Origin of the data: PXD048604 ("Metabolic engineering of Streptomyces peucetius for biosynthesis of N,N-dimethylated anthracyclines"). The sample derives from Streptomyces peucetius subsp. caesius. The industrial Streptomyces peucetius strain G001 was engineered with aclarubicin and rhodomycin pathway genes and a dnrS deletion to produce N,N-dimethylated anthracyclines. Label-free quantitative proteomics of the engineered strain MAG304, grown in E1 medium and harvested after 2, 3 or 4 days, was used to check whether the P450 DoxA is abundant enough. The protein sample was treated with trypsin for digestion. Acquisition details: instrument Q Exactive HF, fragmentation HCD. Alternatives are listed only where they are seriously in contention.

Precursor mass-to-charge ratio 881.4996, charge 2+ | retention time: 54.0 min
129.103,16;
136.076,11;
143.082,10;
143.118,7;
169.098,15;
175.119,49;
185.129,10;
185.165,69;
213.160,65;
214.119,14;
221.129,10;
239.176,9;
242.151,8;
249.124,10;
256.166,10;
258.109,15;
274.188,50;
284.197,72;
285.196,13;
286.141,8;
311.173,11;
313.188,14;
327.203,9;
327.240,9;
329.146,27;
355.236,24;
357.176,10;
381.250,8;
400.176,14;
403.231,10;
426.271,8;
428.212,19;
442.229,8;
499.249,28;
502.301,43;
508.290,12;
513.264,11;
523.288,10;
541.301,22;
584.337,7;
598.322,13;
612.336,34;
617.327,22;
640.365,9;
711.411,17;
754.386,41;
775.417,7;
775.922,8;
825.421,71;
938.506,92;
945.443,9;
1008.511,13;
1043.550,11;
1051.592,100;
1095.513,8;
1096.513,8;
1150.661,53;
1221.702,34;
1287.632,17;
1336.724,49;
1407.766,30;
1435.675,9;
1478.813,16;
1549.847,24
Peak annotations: 175.12 = y(1), 274.19 = y(2), 403.23 = y(3), 502.30 = y(4), 617.33 = y(5), 754.39 = y(6), 825.42 = y(7), 938.51 = y(8), 1051.59 = y(9), 1150.66 = y(10), 1221.70 = y(11), 1336.72 = y(12), 1407.77 = y(13), 1478.81 = y(14), 1549.85 = y(15), 775.42 = y(15)^2+, 213.16 = b(2), 284.20 = b(3), 355.24 = b(4), 426.27 = b(5), 541.30 = b(6), 612.34 = b(7), 711.41 = b(8), 523.29 = b(6)-18, 185.17 = a(2), 327.24 = a(4), 584.34 = a(7), 143.08 = int. AA, 185.13 = int. IA, 214.12 = int. AAA, 256.17 = int. IAA, 258.11 = int. AAD, 286.14 = int. DAV, 327.20 = int. IAAA, 329.15 = int. AAAD, 357.18 = int. ADAV, 775.92 = y(15)^2+ isotope
Sequences that fit:
  VIAAADAVILAHDVEVR: 0.99
Modified residues: none; Molecular formula: C78H132N22O24; Theoretical neutral mass: 1760.9785 Da; Mass error: +3.5 ppm; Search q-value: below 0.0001; Protein match: Fructose-specific PTS transporter subunit EIIC (OGH68_01945, A0ABY6I069); Location: 227-243; Order not fixed by the main ion series: V1-I2